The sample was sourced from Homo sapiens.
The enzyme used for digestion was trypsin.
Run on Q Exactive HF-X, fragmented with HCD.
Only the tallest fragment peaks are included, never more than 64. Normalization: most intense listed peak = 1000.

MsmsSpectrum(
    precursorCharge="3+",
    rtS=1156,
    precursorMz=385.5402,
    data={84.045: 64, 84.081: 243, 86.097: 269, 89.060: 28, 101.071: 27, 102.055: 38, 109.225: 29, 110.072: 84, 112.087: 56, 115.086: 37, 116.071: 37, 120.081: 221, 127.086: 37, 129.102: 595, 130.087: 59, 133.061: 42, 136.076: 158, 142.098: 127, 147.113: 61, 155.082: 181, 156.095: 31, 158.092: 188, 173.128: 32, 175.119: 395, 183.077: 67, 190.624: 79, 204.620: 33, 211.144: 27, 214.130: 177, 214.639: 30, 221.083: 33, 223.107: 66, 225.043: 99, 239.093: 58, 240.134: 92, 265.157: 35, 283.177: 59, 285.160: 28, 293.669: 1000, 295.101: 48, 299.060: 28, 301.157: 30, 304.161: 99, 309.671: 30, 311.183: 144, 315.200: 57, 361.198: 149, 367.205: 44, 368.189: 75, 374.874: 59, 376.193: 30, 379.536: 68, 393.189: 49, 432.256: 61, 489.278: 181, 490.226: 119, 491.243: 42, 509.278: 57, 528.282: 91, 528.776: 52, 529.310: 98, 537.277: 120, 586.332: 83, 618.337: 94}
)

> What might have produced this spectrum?
RGPPEKEWR (confident)

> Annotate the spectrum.
175.119 -> y(1), 361.198 -> y(2), 618.337 -> y(4), 309.671 -> y(4)^2, 214.130 -> b(2), 311.183 -> b(3), 156.095 -> b(3)^2, 204.620 -> b(4)^2, 537.277 -> b(5), 158.092 -> y(1)-NH3, 301.157 -> y(4)-NH3^2, 491.243 -> y(8)-NH3^2, 379.536 -> parent-H2O^3, 84.045 -> imm(E-H2O), 84.081 -> imm(K-NH3), 102.055 -> imm(E), 112.087 -> imm(R-NH3)

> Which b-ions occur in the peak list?
b2, b3, b4 and b5.

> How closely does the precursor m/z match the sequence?
Theoretical m/z 385.5404; mass error -0.4 ppm.

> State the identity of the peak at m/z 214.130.
m/z: 214.130 | Ion: b(2) | Description: the first 2 residues (RG), charge 1+